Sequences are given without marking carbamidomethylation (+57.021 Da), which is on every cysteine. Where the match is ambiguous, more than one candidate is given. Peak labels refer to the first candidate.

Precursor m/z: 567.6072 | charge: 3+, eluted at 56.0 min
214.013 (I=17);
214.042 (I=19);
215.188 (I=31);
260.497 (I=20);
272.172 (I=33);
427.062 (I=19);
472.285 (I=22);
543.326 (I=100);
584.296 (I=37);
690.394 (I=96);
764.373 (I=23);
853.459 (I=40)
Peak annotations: y2+ (272.172), y3+ (472.285), y4+ (543.326), y5+ (690.394), y6+ (853.459)
Proposed peptides: {"SSGPYGGGGQYFAK[Lactyl]PR": "40%"}

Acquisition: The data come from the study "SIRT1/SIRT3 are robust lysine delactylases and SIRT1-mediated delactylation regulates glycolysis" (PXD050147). The sample was sourced from Homo sapiens. Experimental condition: strain: HepG2; material: cells; health: hepatoblastoma; genotype: SIRT1 knockout; extract: lysine lactylation peptide enrichment (pan anti-Kla). Enzymatic digestion was performed using trypsin. The spectra come from Q Exactive HF, and fragmentation was by HCD.